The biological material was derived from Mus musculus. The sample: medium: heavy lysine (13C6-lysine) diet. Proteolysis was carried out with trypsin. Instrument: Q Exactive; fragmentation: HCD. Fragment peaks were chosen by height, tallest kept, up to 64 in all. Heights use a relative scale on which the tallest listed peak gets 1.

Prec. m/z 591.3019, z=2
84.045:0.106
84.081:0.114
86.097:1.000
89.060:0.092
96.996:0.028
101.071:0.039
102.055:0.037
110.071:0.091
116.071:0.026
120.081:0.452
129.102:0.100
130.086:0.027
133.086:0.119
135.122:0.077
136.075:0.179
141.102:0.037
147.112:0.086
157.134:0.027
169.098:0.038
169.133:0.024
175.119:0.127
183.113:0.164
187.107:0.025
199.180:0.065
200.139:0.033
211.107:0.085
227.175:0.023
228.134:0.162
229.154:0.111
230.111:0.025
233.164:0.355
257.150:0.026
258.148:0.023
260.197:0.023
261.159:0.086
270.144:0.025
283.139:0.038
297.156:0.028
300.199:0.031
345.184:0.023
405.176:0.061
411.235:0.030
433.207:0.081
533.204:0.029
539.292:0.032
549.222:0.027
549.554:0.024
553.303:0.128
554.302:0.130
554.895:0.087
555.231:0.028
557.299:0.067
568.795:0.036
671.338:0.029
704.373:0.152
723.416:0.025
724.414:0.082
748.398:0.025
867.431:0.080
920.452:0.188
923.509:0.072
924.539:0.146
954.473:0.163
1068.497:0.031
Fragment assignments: {"300.199": "y2+ +FK(+6.02)", "557.299": "y4+ +EQ", "704.373": "y5+ +F", "867.431": "y6+ +Y", "954.473": "y7+ +S", "1068.497": "y8+ +N", "228.134": "b2+ +LN", "135.122": "y1-H2O+", "411.235": "y3-NH3+", "539.292": "y4-H2O+", "211.107": "b2-NH3+", "297.156": "b3-H2O+", "200.139": "a2+", "405.176": "int. FEQ", "84.045": "imm(E-H2O)", "86.097": "imm(L/I)", "101.071": "imm(Q)", "102.055": "imm(E)", "120.081": "imm(F)", "136.075": "imm(Y)"}
Leading candidate: LNSYFEQFK(+6.02) (prob. 0.99)
Modifications: a heavy SILAC label on K9
Theoretical neutral mass: 1180.5860 Da
Mass error: +2.7 ppm
Bond coverage: 6 of 8
Source protein: Inositol polyphosphate-4-phosphatase type I A (Inpp4a, D3Z230)
Position in protein: 830-838
Measured neutral mass: 1180.589 Da